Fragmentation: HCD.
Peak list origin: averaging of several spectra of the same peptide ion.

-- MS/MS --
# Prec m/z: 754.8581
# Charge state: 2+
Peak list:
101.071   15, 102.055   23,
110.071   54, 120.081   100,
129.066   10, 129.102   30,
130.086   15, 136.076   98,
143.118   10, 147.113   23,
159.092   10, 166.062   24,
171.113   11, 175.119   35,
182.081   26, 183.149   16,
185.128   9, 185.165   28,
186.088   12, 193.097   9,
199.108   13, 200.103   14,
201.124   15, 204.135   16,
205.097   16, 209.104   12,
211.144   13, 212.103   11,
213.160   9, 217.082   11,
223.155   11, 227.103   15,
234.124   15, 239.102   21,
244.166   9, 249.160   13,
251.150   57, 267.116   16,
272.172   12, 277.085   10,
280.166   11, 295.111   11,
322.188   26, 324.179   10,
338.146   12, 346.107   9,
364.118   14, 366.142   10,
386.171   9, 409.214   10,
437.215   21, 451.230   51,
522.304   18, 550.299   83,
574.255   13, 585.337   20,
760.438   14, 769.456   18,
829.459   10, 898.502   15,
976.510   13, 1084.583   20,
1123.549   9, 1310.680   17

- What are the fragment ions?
  y1 +Y 182.081
y2 +G 239.102
y3 +F 386.171
b2 +IH 251.150
b3 +A 322.188
b4 +E 451.230
b5 +V 550.299
b6 2+ +P 324.179
b7 +L 760.438
b9 +SE 976.510
b10 +M[+15.9949] 1123.549
b8-H2O 829.459
a2 223.155
a5 522.304
internal-PL-CO 183.149
internal-LS 201.124
internal-FG 205.097
internal-HA 209.104
internal-PL 211.144
internal-SE 217.082
internal-M[+15.9949]F-CO 267.116
internal-EM[+15.9949] 277.085
internal-M[+15.9949]F 295.111
internal-HAE 338.146
internal-SEM[+15.9949]-H2O 346.107
internal-SEM[+15.9949] 364.118
internal-HAEV 437.215
internal-PLSEM[+15.9949] 574.255
imm. E 102.055
imm. H 110.071
imm. F 120.081
imm. Y 136.076

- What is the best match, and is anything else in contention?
    IHAEVPLSEM[+15.9949]FGY - 99%

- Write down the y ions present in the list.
  y1, y2 and y3.

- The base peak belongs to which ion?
  Ion imm. F is the peak at m/z 120.081: the immonium ion of phenylalanine.